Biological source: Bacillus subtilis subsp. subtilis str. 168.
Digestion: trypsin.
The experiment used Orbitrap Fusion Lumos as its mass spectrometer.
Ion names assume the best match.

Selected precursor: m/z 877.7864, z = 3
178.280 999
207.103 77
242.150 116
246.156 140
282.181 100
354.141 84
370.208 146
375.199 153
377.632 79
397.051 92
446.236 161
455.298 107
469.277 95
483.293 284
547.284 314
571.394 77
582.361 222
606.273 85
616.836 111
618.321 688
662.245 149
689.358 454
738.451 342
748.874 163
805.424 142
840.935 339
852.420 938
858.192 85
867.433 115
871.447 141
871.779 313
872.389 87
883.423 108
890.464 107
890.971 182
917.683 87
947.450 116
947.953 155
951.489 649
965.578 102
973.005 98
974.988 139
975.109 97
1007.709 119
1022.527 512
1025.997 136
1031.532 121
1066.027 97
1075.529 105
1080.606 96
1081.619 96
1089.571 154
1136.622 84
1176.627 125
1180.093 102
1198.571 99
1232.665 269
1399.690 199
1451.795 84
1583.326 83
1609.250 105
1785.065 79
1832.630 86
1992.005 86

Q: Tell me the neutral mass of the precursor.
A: 2630.337 Da, i.e. (m/z − 1.00728) × 3.

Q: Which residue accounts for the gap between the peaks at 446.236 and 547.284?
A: The spacing of 101.048 matches threonine (T), whose residue mass is 101.048.

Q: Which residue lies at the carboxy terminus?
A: The residue is arginine (R).

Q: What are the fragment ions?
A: b3 at 242.150, y2 at 246.156, int PLA at 282.181, b5 at 370.208, y3 at 375.199, y4 at 446.236, a6 at 455.298, b6 at 483.293, y5 at 547.284, b7 at 582.361, y12²⁺ at 616.836, y6 at 618.321, y7 at 689.358, b9 at 738.451, y8 at 852.420, precursor-H2O³⁺ at 871.779, y17²⁺ at 883.423, y18²⁺ at 947.450, y18²⁺ isotope at 947.953, y9 at 951.489, b11 at 965.578, y10 at 1022.527, y21-H2O²⁺ at 1066.027, b12 at 1080.606, b12 isotope at 1081.619, y12 at 1232.665, b15 at 1399.690

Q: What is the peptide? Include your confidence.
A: AVAAGIVGVQVDGM(ox)DPLAVYAATAEAR
Confidence in the match: 0.99
Other possibilities: -